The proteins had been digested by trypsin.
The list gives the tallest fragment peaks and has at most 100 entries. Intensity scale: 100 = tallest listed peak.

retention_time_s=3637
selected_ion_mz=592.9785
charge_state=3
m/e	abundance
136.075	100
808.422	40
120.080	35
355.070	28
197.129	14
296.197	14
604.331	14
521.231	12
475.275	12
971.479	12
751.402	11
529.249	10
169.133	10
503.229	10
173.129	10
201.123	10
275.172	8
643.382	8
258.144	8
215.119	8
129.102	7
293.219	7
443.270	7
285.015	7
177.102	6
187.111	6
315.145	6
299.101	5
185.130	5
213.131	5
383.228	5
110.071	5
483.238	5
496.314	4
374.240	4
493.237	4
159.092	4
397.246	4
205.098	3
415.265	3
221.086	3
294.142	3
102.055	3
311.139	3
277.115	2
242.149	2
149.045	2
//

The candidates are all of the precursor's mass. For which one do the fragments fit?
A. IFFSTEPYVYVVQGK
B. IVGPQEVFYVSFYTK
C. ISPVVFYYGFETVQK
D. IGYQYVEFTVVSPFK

Option: C; peptide: ISPVVFYYGFETVQK. Compare the matched b and y ions: 0 for A, 0 for B, 10 for C and 0 for D.

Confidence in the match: confident
Ions assigned: 102.055: E immonium | 120.080: F immonium | 129.102: y1-H2O | 136.075: Y immonium | 169.133: internal PV-CO | 173.129: a2 | 177.102: internal GF-CO | 197.129: internal PV | 201.123: b2 | 205.098: internal GF | 258.144: y2-NH3 | 275.172: y2 | 296.197: internal PVV | 311.139: internal FY | 374.240: y3 | 383.228: internal SPVV | 397.246: b4 | 443.270: internal PVVF | 496.314: b5 | 604.331: y5 | 643.382: b6 | 751.402: y6 | 808.422: y7 | 971.479: y8